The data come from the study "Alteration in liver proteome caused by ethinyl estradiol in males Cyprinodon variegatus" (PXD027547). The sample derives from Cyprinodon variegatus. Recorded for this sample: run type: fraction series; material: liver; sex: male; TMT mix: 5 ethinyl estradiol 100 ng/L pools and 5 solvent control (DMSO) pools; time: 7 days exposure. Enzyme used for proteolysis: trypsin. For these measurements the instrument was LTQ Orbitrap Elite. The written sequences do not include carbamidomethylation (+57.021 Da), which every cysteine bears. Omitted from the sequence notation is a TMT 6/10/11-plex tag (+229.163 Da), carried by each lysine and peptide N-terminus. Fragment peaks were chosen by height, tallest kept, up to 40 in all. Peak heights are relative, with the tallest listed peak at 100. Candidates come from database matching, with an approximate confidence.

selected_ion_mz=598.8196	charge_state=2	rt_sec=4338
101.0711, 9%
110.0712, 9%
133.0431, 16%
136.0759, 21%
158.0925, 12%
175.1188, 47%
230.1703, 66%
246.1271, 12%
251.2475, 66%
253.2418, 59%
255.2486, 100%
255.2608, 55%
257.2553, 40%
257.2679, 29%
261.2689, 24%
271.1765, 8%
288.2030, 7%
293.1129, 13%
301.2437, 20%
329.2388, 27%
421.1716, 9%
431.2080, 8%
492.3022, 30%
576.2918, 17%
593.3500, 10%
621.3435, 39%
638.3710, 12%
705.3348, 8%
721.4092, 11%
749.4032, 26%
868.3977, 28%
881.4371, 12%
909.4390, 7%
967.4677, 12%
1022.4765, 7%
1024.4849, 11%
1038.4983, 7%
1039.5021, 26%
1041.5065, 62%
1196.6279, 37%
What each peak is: 175.12 is y1, 288.20 is y2, 576.29 is y4, 705.33 is y5, 868.40 is y6, 329.24 is b1, 492.30 is b2, 621.34 is b3, 749.40 is b4, 909.44 is b5, 158.09 is y1-NH3, 271.18 is y2-NH3, 431.21 is y3-NH3, 301.24 is a1, 593.35 is a3, 721.41 is a4, 881.44 is a5, 1196.63 is prec, 421.17 is int(YEQ), 101.07 is imm(Q), 133.04 is imm(C(cam)), 136.08 is imm(Y), 230.17 is whole tag
Possible sequences:
1) VYEQCLR (0.99)
Mods: only the fixed ones; Chemical formula: C49[13C]4H86N13[15N]O15S; Calculated monoisotopic mass: 1195.6222 Da; Matched intensity: 47%; Backbone bonds with an ion: 6 of 6; Protein match: Low molecular weight phosphotyrosine protein phosphatase (A0A3Q2EGH1); Location: 142-148; Taxon: Cyprinodon variegatus; Order not shown by the fragments: none